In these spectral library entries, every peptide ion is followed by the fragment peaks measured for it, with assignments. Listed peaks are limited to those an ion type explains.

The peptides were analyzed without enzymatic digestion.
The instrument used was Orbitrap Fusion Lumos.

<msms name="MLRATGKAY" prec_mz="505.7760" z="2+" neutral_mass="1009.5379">
<mz_values>104.053 182.081 186.123 217.136 245.130 253.117 381.212 496.773 573.316 602.342 630.337 749.392 758.432 766.419 801.475 829.468 879.502 1010.541</mz_values>
<intensity_values>0.02 0.16 0.04 0.05 0.01 0.16 0.01 0.02 0.08 0.02 0.21 0.01 0.67 0.02 0.22 0.91 0.02 1.00</intensity_values>
<ann>"imm(M)" "y1" "int GK" "a2" "b2" "y2" "y3" "precursor-H2O^2" "b5" "a6" "b6" "y7-NH3" "b7" "y7" "a8" "b8" "y8" "precursor"</ann>
</msms>
Conf.: 99%

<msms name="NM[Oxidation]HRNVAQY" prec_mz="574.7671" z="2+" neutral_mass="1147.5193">
<mz_values>101.071 136.075 182.081 200.102 262.085 292.128 293.112 310.139 669.287 704.357 740.360 750.388 751.327 768.355 775.394 811.397 822.366 839.392 870.420 887.446 903.452 939.456 950.428 967.450 1148.522</mz_values>
<intensity_values>0.05 0.06 0.06 0.07 0.06 0.15 0.16 0.08 0.19 0.13 0.40 0.10 0.07 0.52 0.32 0.16 0.12 1.00 0.11 0.40 0.27 0.16 0.12 0.63 0.43</intensity_values>
<ann>"imm(Q)" "imm(Y)" "y1" "int AQ" "b2" "y2-H2O" "y2-NH3" "y2" "b5" "b6-CH4SO" "a6" "y6" "b6-NH3" "b6" "b7-CH4SO" "a7" "b7-NH3" "b7" "y7-NH3" "y7" "b8-CH4SO" "a8" "b8-NH3" "b8" "precursor"</ann>
</msms>
Conf.: 99%

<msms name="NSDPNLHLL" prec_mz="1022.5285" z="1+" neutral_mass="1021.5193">
<mz_values>110.071 202.081 317.107 325.186 364.231 382.242 462.245 495.326 575.326 624.259 641.288 706.423 750.353 761.318 778.345 863.432 891.430</mz_values>
<intensity_values>0.56 0.16 0.21 0.61 0.19 1.00 0.74 0.25 0.43 0.19 0.71 0.78 0.50 0.29 0.92 0.27 0.48</intensity_values>
<ann>"imm(H)" "b2" "b3" "int PNL" "y3-H2O" "y3" "int PNLH" "y4" "int PNLHL" "b6-NH3" "b6" "y6" "a7" "b7-NH3" "b7" "a8" "b8"</ann>
</msms>
Conf.: 99%